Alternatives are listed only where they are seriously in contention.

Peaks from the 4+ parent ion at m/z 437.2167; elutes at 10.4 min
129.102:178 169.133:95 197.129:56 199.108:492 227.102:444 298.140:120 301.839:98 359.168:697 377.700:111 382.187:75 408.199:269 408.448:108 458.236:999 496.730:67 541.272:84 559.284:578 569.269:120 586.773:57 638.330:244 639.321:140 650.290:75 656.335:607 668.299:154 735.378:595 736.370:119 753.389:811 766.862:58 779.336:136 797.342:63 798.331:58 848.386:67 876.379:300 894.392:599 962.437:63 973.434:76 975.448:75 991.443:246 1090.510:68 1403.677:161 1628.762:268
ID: VPEAEKDHSPPTVN[Ammonia-loss]SR
Conf.: toss-up
Observed mass: 1744.838 Da
Identified fragments: a2 = 169.13; b2 = 197.13; int PT = 199.11; int PE = 227.10; int PEA = 298.14; y3 = 359.17; y4 = 458.24; y5-H2O = 541.27; y5 = 559.28; y6-H2O = 638.33; y6 = 656.34; y7-H2O = 735.38; y7-NH3 = 736.37; y7 = 753.39; b9-H2O = 975.45; b10 = 1090.51; y15-H2O = 1628.76

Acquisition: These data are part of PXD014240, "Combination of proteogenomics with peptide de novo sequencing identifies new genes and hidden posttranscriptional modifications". Sample species: Sordaria macrospora. Sample details: strain: R19027 (wild type); genotype: wild type; genome: PRJNA391581; material: mycelium; time: 7 days; medium: BMM liquid medium; method: trypsin digestion, pH 8. The digestion used trypsin.